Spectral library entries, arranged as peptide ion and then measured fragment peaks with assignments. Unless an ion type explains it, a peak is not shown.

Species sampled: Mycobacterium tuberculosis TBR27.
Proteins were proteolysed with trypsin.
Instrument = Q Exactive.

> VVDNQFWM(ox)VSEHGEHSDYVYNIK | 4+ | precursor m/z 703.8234
120.081 : 12 <Imm-F>
129.102 : 9 <y1-H2O>
130.086 : 7 <y1-NH3>
136.076 : 20 <Imm-Y>
147.113 : 14 <y1>
159.092 : 17 <Imm-W>
171.149 : 100 <a2>
199.144 : 30 <b2>
230.077 : 17 <int. DN>
243.109 : 8 <int. NQ>
260.197 : 11 <y2>
278.113 : 8 <int. YN>
358.136 : 21 <int. DNQ>
374.241 : 11 <y3>
505.206 : 10 <int. DNQF>
537.305 : 14 <y4>
731.342 : 9 <y12++>
731.845 : 10 <y12++ isotope>
799.441 : 10 <y6>
839.378 : 17 <y14++>
888.916 : 15 <y15++>
889.417 : 18 <b7>
930.432 : 14 <y16-CH4SO++>
962.427 : 11 <y16++>
1001.494 : 9 <y8>
1023.473 : 10 <y17-CH4SO++>
1055.469 : 14 <y17++>
1324.609 : 9 <y11>
Reliability: confident

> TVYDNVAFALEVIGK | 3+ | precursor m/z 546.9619
120.081 : 100 <Imm-F>
129.103 : 20 <y1-H2O>
136.076 : 21 <Imm-Y>
173.128 : 92 <a2>
185.129 : 13 <int. AL>
191.119 : 18 <int. AF-CO>
201.123 : 48 <b2>
204.135 : 44 <y2>
219.112 : 11 <int. AF>
243.133 : 12 <int. LE>
317.219 : 45 <y3>
342.203 : 14 <int. LEV>
393.140 : 19 <int. YDN>
416.287 : 52 <y4>
545.329 : 18 <y5>
658.409 : 20 <y6>
729.451 : 43 <y7>
876.521 : 16 <y8>
Reliability: confident

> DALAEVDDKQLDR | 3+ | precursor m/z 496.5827
157.133 : 26 <int. AL-CO>
159.076 : 100 <a2>
173.092 : 26 <int. AE-CO>
175.119 : 57 <y1>
185.128 : 28 <int. AL>
187.071 : 67 <b2>
201.087 : 50 <int. AE>
244.131 : 9 <int. DK>
290.145 : 13 <y2>
300.155 : 25 <b3>
314.171 : 16 <int. LAE>
330.195 : 12 <y5++>
387.708 : 34 <y6++>
403.230 : 25 <y3>
445.221 : 24 <y7++>
494.756 : 51 <y8++>
531.288 : 46 <y4>
532.301 : 23 <y4 isotope>
550.273 : 30 <y9-H2O++>
559.276 : 29 <y9++>
594.796 : 73 <y10++>
651.336 : 23 <y11++>
659.384 : 40 <y5>
774.410 : 30 <y6>
889.435 : 67 <y7>
988.503 : 38 <y8>
1117.548 : 10 <y9>
Reliability: confident